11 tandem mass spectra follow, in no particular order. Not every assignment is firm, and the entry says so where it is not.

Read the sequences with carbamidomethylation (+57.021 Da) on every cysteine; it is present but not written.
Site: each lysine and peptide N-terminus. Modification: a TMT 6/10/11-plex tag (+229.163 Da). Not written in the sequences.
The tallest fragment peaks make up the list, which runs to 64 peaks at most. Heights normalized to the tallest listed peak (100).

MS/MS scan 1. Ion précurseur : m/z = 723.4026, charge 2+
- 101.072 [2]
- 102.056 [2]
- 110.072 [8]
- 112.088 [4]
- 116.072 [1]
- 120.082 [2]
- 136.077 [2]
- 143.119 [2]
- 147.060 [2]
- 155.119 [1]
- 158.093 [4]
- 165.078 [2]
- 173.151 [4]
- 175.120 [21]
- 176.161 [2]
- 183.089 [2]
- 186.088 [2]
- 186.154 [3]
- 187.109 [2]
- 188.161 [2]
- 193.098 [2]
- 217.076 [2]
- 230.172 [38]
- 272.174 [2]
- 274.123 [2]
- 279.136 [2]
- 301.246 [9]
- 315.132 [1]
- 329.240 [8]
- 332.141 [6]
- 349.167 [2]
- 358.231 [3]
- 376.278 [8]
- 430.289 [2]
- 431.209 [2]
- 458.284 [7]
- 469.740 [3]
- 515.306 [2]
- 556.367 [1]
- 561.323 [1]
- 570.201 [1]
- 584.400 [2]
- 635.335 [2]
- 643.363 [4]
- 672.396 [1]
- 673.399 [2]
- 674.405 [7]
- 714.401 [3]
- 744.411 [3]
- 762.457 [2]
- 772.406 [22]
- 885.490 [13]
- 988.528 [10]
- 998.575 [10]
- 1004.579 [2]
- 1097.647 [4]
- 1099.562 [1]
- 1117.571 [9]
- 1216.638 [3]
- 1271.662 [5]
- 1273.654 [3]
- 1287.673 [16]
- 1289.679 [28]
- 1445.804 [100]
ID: unassigned
Observed mass: 1444.791 Da

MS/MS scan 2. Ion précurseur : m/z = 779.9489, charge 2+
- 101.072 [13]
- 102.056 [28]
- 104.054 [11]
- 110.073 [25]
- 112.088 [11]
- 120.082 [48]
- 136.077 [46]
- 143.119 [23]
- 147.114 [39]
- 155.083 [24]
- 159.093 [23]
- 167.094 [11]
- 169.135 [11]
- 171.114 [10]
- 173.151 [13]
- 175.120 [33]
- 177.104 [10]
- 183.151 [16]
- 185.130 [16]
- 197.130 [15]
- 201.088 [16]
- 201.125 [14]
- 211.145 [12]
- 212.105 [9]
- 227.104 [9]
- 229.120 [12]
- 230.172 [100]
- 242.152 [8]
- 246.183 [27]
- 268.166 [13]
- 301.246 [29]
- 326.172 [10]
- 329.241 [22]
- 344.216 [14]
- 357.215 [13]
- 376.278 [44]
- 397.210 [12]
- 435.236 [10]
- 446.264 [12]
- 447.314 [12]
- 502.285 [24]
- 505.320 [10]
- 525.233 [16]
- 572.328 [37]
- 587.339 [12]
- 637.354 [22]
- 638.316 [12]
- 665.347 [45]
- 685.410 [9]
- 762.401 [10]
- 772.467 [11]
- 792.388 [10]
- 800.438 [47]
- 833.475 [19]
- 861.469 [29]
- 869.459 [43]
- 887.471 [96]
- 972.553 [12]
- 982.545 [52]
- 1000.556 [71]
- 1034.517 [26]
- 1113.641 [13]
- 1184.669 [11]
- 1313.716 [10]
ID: unassigned
Observed mass: 1557.883 Da

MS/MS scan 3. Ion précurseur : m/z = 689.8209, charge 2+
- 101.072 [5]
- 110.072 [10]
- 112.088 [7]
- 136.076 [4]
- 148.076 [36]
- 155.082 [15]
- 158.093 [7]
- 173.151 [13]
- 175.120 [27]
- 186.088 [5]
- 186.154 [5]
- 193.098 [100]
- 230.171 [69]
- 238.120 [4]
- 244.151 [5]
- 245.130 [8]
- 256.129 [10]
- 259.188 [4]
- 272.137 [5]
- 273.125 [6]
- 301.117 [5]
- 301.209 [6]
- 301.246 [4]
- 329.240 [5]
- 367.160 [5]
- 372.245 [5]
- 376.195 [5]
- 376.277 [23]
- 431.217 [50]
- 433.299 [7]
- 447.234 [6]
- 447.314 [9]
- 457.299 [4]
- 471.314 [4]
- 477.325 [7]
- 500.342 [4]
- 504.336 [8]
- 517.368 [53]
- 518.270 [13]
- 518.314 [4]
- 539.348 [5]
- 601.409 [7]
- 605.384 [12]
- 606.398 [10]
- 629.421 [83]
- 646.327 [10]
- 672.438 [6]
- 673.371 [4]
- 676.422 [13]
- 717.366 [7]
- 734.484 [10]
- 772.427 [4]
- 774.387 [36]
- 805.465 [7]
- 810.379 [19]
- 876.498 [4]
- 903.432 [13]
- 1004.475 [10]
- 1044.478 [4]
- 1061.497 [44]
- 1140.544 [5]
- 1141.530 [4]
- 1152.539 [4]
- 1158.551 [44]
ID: ACGQWAGDER - very weak
Observed mass: 1377.627 Da
Assignments:
230.171: cleaved tag
175.120: y1
903.432: b6
518.270: b3
646.327: b4
112.088: R-NH3 immonium
158.093: y1-NH3
301.209: b1
101.072: Q immonium
367.160: y6++

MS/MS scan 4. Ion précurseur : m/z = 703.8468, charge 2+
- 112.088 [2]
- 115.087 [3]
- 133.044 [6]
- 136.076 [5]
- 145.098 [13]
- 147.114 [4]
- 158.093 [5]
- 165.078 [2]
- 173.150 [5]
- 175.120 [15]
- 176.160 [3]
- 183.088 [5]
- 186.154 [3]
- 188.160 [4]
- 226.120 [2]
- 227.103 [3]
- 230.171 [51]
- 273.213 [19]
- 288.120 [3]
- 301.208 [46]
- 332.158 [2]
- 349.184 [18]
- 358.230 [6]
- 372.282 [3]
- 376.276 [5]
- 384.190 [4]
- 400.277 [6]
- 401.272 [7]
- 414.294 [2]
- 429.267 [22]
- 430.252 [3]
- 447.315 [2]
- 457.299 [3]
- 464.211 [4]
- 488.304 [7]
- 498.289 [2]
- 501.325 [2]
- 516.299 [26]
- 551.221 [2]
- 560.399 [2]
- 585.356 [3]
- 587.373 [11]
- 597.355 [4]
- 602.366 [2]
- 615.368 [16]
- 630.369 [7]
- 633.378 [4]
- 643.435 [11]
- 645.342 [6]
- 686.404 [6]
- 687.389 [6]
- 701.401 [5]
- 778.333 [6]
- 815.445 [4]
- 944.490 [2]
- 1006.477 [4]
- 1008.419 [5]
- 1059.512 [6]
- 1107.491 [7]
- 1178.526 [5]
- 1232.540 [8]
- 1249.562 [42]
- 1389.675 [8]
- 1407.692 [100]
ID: AEYNNGQPER - weak
Observed mass: 1405.679 Da
Assignments:
230.171: cleaved tag
301.208: b1
273.213: a1
175.120: y1
136.076: Y immonium
158.093: y1-NH3
1006.477: b7
384.190: y3-NH3
430.252: b2
112.088: R-NH3 immonium

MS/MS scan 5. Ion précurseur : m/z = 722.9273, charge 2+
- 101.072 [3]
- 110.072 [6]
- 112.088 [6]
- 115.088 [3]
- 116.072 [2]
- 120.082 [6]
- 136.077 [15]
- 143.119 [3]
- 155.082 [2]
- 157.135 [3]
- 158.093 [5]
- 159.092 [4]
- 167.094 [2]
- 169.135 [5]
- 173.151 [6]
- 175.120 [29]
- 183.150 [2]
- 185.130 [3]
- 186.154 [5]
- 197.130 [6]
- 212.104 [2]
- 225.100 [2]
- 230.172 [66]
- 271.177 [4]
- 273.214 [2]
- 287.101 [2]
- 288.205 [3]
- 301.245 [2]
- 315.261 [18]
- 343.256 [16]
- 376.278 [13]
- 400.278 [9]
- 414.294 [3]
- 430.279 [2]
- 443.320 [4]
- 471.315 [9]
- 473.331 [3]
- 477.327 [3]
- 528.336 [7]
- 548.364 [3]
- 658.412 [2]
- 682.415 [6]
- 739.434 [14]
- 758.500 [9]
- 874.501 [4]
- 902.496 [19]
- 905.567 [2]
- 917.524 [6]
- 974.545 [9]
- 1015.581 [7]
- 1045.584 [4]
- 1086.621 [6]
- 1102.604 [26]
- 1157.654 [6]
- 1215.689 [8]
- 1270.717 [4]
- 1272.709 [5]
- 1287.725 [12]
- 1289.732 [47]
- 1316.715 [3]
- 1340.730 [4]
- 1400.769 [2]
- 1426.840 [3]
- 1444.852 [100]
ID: EAARSASALALR - moderate
Observed mass: 1443.840 Da
Assignments:
1444.852: precursor
230.172: cleaved tag
175.120: y1
902.496: b7
1157.654: b10
1086.621: b9
112.088: R-NH3 immonium
158.093: y1-NH3
271.177: y2-NH3
874.501: a7
288.205: y2

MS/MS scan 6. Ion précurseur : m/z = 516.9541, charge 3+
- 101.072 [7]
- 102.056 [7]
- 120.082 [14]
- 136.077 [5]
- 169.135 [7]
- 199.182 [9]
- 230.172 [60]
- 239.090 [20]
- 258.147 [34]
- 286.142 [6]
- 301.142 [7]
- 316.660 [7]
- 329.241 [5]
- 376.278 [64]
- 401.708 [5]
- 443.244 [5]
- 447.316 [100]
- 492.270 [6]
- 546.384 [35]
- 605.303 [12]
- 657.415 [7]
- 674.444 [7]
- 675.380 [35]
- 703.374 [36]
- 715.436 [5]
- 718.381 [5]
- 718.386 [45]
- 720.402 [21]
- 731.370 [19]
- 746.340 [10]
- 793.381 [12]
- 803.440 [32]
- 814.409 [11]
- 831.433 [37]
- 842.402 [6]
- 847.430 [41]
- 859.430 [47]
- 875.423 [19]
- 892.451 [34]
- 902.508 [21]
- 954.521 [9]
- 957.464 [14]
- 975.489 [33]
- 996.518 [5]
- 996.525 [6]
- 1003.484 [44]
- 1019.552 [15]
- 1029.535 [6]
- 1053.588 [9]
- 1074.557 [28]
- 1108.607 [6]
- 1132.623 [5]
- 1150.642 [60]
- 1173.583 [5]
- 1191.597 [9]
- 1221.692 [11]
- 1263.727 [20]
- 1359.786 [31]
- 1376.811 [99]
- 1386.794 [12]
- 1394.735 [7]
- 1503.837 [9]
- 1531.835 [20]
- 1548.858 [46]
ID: unidentified
Observed mass: 1547.840 Da

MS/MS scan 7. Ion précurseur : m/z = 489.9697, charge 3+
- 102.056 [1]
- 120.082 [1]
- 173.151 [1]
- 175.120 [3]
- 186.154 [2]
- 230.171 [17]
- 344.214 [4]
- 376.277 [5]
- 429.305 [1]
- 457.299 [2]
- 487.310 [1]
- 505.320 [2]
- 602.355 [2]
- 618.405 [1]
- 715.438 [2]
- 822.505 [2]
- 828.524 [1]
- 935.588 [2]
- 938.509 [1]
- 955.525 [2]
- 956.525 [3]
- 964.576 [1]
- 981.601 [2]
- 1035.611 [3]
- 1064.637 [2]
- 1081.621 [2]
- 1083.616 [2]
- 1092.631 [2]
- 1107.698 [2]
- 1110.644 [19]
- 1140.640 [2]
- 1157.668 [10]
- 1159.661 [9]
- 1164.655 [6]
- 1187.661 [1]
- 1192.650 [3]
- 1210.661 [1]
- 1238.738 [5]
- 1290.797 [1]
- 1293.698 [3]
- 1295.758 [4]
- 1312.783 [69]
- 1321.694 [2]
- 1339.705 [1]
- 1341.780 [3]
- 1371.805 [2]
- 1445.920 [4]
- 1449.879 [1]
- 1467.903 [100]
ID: no peptide assigned
Observed mass: 1466.887 Da

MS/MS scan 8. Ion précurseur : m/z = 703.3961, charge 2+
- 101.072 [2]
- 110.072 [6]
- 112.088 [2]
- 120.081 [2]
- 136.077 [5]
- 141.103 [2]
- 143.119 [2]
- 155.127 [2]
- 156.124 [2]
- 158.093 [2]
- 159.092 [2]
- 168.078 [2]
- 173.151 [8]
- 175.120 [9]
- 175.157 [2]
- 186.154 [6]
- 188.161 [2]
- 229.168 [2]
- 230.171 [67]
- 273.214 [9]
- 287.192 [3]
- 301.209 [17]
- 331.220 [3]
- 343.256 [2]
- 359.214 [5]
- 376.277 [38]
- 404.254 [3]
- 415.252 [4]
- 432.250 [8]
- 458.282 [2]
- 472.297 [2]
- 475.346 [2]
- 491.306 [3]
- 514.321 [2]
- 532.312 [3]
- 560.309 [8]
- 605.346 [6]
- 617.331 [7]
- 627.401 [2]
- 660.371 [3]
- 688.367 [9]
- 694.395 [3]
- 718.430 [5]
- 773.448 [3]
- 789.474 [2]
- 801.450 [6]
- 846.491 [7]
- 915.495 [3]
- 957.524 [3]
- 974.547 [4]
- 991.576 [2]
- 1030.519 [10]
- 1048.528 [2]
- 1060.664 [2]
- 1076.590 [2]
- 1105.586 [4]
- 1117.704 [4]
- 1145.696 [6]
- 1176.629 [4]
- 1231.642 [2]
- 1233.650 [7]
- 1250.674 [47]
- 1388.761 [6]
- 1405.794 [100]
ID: unknown
Observed mass: 1404.778 Da

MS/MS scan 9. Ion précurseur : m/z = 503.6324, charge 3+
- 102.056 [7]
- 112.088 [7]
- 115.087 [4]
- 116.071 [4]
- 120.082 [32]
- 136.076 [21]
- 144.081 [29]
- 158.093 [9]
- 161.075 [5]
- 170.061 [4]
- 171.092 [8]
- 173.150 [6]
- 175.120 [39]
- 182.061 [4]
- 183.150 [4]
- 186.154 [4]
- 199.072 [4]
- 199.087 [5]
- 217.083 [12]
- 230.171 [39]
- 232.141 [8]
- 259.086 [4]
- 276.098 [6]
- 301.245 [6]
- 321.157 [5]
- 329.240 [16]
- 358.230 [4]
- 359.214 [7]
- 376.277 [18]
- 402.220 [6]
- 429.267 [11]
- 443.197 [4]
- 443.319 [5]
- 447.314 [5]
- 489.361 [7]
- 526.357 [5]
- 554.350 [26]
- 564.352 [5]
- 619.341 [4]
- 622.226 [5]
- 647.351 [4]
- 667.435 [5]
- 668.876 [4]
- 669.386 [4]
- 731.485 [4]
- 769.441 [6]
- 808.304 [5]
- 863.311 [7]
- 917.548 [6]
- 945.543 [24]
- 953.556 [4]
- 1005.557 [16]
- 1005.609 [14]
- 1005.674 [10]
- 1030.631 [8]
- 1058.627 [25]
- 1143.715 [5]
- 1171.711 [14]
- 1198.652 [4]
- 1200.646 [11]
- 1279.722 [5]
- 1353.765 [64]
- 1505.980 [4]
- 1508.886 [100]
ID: unknown
Observed mass: 1507.875 Da

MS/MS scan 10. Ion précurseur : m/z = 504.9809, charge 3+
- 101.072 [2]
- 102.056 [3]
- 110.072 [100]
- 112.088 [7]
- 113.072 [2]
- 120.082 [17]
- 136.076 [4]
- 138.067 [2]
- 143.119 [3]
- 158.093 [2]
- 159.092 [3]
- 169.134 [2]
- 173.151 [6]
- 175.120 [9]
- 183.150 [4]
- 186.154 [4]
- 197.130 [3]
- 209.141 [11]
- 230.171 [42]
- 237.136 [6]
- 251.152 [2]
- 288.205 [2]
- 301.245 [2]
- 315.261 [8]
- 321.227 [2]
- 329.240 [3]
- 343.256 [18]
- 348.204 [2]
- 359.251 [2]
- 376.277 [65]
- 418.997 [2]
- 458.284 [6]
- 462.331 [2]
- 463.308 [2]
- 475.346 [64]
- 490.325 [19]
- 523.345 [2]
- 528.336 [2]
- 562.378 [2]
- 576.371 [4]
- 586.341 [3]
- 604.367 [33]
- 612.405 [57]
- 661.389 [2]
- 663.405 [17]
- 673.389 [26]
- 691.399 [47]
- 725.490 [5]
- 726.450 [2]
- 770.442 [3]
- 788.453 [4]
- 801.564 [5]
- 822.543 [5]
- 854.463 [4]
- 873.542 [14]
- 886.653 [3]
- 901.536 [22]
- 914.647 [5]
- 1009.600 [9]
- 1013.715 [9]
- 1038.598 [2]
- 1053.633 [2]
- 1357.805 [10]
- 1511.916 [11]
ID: none found
Observed mass: 1511.921 Da

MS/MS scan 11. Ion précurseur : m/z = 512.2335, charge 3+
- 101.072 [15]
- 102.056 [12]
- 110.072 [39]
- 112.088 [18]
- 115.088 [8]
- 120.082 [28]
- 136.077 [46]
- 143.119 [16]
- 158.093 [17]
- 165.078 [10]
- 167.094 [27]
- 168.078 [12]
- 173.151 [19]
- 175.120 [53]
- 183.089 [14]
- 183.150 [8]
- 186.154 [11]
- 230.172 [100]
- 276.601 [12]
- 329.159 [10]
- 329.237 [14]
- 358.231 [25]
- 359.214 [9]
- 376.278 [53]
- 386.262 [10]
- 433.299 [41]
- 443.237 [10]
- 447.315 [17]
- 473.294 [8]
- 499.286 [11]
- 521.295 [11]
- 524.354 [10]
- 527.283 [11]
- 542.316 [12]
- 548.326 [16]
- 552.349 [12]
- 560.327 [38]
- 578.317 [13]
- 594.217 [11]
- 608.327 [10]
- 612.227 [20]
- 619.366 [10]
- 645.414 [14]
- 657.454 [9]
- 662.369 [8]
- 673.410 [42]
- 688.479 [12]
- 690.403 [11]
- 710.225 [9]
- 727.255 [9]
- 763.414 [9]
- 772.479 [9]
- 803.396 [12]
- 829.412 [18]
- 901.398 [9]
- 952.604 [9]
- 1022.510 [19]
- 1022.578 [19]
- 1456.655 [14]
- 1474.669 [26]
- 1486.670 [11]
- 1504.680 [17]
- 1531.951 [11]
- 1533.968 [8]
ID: unknown
Observed mass: 1533.679 Da

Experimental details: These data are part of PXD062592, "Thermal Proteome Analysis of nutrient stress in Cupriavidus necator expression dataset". Sample: Cupriavidus necator H16. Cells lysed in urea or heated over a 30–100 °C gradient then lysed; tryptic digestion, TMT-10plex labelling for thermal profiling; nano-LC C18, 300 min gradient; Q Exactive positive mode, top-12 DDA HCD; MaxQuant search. Protein cleavage by trypsin. Instrument = Q Exactive. Peaks come from MaxQuant's processed lists, in which most multiply charged fragments are given as 1+.